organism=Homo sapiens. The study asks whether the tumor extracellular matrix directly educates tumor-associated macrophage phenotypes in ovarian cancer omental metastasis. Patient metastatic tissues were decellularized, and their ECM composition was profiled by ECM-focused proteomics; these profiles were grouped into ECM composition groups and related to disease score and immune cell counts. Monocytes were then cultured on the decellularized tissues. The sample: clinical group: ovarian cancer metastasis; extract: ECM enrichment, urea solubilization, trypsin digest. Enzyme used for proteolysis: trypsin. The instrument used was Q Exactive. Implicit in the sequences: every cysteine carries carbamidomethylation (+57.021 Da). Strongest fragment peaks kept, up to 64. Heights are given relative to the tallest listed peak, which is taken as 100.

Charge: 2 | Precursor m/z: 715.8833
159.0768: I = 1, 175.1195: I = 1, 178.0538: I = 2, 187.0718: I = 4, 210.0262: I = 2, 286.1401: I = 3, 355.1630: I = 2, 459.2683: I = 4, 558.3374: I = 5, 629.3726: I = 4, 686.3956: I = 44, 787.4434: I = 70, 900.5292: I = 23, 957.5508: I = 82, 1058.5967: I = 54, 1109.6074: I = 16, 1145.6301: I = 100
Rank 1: DAVSTGLTGAVNVAR 0.99
Mods: none | Molecular formula: C59H103N19O22 | Precursor mass error: -0.3 ppm | Protein match: Perilipin-4 (PLIN4, Q96Q06) | Protein positions: 236-250 | Species: Homo sapiens | Measured neutral mass: 1429.752 Da | Residues whose order the peaks leave open: D1-A2, N12-A14
Fragment ions:
159.0768  a2
175.1195  y1
187.0718  b2
286.1401  b3
355.1630  b4-H2O
459.2683  y4
558.3374  y5
629.3726  y6
686.3956  y7
787.4434  y8
900.5292  y9
957.5508  y10
1058.5967  y11
1145.6301  y12